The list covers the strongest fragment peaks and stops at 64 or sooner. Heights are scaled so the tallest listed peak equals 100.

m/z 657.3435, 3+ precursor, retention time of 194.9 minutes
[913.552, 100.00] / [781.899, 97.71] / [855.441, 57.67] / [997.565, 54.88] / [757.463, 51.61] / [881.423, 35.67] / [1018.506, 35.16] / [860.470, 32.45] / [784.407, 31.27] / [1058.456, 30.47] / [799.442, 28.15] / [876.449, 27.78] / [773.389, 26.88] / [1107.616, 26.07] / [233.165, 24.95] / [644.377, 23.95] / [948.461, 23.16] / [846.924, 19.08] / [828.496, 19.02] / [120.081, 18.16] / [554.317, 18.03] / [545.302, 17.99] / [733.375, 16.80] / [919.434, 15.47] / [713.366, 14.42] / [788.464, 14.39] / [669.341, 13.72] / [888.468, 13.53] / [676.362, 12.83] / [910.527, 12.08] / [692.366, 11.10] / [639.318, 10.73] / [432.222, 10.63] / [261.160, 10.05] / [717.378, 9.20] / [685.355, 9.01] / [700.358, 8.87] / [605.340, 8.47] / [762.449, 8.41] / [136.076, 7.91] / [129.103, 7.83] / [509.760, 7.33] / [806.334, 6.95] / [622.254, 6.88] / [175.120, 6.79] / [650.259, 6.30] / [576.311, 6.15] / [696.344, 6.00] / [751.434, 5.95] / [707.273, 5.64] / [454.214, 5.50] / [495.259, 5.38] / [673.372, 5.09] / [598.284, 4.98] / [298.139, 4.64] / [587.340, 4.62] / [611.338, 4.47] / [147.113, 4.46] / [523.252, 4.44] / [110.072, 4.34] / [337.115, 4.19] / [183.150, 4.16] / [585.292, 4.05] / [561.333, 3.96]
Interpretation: FIFPEDNH[+57.0215]GVIVLAEGR, likely
Ion assignments: 913.552 y9; 781.899 y14++; 855.441 y15++; 757.463 y7; 773.389 y14-NH3++; 1107.616 y10; 233.165 a2; 644.377 y6; 846.924 y15-NH3++; 120.081 imm(F); 554.317 y10++; 545.302 y5; 733.375 y13++; 713.366 b12++; 432.222 y4; 261.160 b2; 175.120 y1; 650.259 int(PEDNH[+57.0215]); 707.273 int(PEDNH[+57.0215]G); 598.284 b10-H2O++; 611.338 y11++; 110.072 imm(H)

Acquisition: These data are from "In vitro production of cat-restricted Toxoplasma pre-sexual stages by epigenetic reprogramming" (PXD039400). Organisms in this study: Homo sapiens and Toxoplasma gondii RH. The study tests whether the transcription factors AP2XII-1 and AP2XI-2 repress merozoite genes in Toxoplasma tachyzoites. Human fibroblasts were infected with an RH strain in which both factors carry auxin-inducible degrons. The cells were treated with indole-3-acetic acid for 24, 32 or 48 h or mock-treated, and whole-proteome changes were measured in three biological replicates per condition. Recorded for this sample: strain: RH AP2XII-1 mAID / AP2XI-2 mAID; material: infected human foreskin fibroblast cells; genotype: AP2XII-1 and AP2XI-2 conditional double knockdown (auxin-inducible degron); treatment: indole-3-acetic acid (AP2 depletion); time: 48 h; medium: DMEM with 10% fetal bovine serum. Digestion was done with trypsin. Spectrometer: Q Exactive HF.